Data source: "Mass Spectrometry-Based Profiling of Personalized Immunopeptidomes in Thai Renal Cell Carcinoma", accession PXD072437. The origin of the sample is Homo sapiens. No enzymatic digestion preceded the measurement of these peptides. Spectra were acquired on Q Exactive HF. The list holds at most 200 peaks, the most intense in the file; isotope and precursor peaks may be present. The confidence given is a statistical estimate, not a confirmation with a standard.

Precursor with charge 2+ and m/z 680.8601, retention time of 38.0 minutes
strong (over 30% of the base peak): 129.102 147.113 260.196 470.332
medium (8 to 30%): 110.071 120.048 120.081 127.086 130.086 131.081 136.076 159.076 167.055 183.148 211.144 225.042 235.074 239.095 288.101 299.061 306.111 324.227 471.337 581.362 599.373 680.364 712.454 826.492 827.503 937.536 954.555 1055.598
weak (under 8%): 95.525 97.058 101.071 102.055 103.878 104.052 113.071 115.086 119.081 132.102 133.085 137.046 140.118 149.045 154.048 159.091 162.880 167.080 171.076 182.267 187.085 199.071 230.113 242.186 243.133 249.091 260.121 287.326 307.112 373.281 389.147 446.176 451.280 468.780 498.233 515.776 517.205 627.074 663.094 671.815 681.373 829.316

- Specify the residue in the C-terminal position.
  It is lysine (K).

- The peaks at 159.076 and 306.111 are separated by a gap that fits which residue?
  They sit 147.035 apart, and that matches methionine (M) with oxidation (residue mass 147.035).

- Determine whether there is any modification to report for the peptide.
  Yes. To report: oxidation on M3.

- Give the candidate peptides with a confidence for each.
  ASM[+15.9949]TQNLEPLLK
Match probability: 99%

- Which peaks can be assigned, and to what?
  101.071 -> Q immonium; 102.055 -> E immonium; 104.052 -> M immonium; 129.102 -> y1-18; 130.086 -> y1-17; 131.081 -> a2; 147.113 -> y1; 159.076 -> b2; 183.148 -> internal PL-28; 211.144 -> internal PL; 230.113 -> internal TQ; 235.074 -> internal SM[+15.9949]; 242.186 -> y2-18; 243.133 -> internal LE; 249.091 -> internal M[+15.9949]T; 260.196 -> y2; 288.101 -> b3-18; 306.111 -> b3; 324.227 -> internal PLL; 373.281 -> y3; 389.147 -> b4-18; 468.780 -> y8-18^2; 470.332 -> y4; 471.337 -> y4 iso1; 517.205 -> b5-18; 581.362 -> y5-18; 599.373 -> y5; 712.454 -> y6; 826.492 -> y7; 937.536 -> y8-17; 954.555 -> y8; 1055.598 -> y9

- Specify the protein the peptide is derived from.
  Transmembrane protein 161A (TMEM161A, Q9NX61), residues 201 to 212.

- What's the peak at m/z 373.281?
  Ion y3 is the peak at m/z 373.281: the last 3 residues (LLK), charge 1+.

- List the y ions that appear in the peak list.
  y1, y2, y3, y4, y5, y6, y7, y8 and y9.

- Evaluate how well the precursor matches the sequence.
  The deviation from the calculated m/z of 680.8607 is -0.8 ppm.